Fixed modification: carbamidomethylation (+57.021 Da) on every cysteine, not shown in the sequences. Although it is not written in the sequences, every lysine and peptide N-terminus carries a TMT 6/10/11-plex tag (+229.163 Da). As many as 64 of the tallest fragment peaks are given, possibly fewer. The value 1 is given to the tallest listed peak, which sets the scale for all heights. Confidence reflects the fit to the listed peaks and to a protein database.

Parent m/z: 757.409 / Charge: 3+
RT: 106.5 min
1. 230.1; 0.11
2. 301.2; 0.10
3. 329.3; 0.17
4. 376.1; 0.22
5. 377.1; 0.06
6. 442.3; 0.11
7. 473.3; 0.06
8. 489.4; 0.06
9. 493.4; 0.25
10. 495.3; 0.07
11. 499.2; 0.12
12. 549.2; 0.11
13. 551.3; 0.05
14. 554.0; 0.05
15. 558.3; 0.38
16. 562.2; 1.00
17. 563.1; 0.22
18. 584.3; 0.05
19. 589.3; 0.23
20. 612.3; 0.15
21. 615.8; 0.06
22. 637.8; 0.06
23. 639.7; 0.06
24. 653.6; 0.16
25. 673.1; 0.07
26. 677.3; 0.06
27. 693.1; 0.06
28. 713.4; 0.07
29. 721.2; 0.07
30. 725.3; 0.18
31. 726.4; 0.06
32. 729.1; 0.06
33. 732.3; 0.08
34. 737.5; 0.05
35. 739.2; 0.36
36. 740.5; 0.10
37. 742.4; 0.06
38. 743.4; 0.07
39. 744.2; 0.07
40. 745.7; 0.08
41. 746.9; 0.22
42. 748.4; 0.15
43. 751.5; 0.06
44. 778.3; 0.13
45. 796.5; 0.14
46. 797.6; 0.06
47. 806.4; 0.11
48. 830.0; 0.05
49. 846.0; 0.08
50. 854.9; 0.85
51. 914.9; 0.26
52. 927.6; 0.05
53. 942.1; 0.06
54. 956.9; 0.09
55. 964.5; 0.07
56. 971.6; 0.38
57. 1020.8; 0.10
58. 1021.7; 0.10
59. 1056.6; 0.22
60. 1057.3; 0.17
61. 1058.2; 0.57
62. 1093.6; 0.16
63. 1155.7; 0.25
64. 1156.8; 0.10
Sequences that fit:
1) VLGILAMIDEGETDWK with a sodium ion in place of a proton (+21.982 Da); the site is not settled (90%)
Taxon: Homo sapiens | Precursor neutral mass: 2269.205 Da
Assignments:
m/z 301.2: a1
m/z 329.3: b1
m/z 376.1: y1
m/z 377.1: y1 iso1
m/z 442.3: b2
m/z 499.2: b3
m/z 558.3: y7^2
m/z 562.2: y2
m/z 563.1: y2 iso1
m/z 612.3: b4
m/z 615.8: y8^2
m/z 677.3: y3
m/z 725.3: b5
m/z 726.4: b5 iso1
m/z 746.9: b12^2
m/z 751.5: parent-H2O^3
m/z 778.3: y4
m/z 796.5: b6
m/z 830.0: y12^2
m/z 846.0: b14-H2O^2
m/z 854.9: b14^2
m/z 914.9: y14^2
m/z 927.6: b7
m/z 971.6: y15^2
m/z 1155.7: b9
m/z 1156.8: b9 iso1

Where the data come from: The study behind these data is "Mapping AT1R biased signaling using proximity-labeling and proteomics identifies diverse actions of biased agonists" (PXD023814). The sample originates from Homo sapiens. The sample: material: cells (streptavidin-enriched proximity-labeled proteins); genotype: doxycycline-inducible AT1R-APEX overexpression; extract: biotin-streptavidin enrichment; method: TMT multiplexed labeling, Orbitrap. Proteins were digested with trypsin. Fragmentation method: CID. Fragment tolerance: 0.5 m/z.